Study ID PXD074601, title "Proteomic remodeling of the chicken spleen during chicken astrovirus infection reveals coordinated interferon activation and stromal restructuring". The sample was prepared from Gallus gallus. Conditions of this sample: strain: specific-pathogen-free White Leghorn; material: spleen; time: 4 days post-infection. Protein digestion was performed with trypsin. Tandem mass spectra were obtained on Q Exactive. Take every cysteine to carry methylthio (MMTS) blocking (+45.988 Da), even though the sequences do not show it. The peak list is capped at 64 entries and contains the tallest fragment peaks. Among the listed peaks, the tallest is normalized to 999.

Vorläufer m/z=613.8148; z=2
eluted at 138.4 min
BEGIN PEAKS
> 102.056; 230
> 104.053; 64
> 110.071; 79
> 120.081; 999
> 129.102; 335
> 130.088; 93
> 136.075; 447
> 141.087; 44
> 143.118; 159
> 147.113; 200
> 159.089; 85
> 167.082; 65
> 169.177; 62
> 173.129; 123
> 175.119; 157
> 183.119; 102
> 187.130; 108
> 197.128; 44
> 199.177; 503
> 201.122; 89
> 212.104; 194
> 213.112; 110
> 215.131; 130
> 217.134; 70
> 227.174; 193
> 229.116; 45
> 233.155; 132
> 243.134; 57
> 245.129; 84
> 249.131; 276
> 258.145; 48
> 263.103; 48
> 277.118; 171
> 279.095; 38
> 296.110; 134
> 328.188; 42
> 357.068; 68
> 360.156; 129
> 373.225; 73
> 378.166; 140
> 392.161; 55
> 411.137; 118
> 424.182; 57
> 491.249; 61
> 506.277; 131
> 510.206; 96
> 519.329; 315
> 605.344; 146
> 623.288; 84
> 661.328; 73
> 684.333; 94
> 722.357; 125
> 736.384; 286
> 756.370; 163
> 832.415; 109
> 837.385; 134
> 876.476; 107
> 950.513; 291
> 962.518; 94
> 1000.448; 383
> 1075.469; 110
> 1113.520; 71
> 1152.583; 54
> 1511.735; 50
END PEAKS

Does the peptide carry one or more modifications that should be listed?
Negative.

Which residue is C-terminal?
Lysine (K).

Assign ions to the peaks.
ion	m/z
y1	147.113
y2	296.110
y3	411.137
y4	510.206
y5	623.288
y6	722.357
y7	837.385
y8	1000.448
b2	227.174
y1-H2O	129.102
y1-NH3	130.088
internal DVL	328.188
internal YDV	378.166
internal LYDV	491.249
imm. Y	136.075

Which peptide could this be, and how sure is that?
LLYDVLVDCK (90%)

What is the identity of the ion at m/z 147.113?
Ion y1 is the peak at m/z 147.113: the last residue (K), charge 1+.

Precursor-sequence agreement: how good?
Theoretical m/z 613.8116; mass error +5.2 ppm.